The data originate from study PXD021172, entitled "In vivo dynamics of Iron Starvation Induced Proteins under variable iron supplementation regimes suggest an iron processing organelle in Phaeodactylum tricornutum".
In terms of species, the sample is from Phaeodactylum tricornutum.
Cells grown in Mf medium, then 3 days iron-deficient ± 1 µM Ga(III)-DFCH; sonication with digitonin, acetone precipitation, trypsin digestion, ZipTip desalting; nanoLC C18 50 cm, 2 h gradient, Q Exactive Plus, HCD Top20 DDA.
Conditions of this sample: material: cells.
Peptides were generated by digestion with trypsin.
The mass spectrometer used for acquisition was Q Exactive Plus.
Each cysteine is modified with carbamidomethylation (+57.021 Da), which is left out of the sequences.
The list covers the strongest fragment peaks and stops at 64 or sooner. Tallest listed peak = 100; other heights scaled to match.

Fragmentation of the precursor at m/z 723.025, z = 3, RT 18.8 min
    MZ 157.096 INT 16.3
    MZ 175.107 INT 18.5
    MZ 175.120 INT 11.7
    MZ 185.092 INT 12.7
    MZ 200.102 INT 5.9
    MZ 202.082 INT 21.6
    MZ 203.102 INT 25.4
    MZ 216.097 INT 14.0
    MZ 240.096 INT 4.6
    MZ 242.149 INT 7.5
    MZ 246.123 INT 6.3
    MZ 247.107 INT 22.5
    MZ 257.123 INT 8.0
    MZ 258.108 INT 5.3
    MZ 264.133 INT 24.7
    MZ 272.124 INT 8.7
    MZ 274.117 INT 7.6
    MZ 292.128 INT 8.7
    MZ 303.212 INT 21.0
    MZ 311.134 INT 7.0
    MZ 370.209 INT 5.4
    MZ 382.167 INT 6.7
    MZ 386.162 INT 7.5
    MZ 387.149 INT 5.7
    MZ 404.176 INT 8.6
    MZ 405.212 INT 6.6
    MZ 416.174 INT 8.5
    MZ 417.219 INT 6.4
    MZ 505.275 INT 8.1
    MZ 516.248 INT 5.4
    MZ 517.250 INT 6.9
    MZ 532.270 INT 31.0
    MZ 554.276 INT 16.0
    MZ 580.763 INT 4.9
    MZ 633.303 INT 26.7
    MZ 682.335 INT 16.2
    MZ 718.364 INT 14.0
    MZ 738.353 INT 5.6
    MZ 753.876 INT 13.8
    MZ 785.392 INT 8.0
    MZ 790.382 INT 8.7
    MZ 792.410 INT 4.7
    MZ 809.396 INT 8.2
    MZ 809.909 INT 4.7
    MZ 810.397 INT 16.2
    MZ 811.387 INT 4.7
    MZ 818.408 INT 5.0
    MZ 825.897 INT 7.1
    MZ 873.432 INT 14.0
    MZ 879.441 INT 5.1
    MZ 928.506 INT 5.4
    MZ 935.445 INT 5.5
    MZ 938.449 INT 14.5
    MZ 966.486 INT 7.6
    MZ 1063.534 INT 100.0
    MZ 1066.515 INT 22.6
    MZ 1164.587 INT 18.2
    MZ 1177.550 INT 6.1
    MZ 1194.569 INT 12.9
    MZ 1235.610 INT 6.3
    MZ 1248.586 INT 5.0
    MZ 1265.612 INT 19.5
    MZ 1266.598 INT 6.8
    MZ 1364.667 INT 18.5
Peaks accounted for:
ion	m/z
y_2	303.212
y_4	505.275
y_7	792.410
y_8	879.441
y_9	966.486
y_10	1063.534
y_10++	532.270
y_11	1164.587
y_12	1235.610
y_13	1364.667
y_15++	790.382
y_16++	825.897
b_2	203.102
b_4	404.176
y_14-NH3++	738.353
y_17-H2O++	873.432
b_2-H2O	185.092
b_3-H2O	272.124
b_4-H2O	386.162
b_4-NH3	387.149
b_8-H2O	785.392
a_2	175.107
internal SN	202.082
internal SQ	216.097
internal QE-H2O	240.096
internal QE	258.108
internal ASQE	416.174
First choice: TTSNIASQEATPSSTSVSDRK (confidence 0.90)
PTMs: none
Bonds covered: 13 of 20
From protein: AB hydrolase-1 domain-containing protein (PTTT1_LOCUS54450, A0A8J9X9G7)
Location: 50-70
Species: Phaeodactylum tricornutum
Observed mass: 2166.053 Da
Cleavage: one end was not made by the enzyme
Residues whose order the peaks leave open: S3-N4, S7-Q8, T15-V17, S18-D19, R20-K21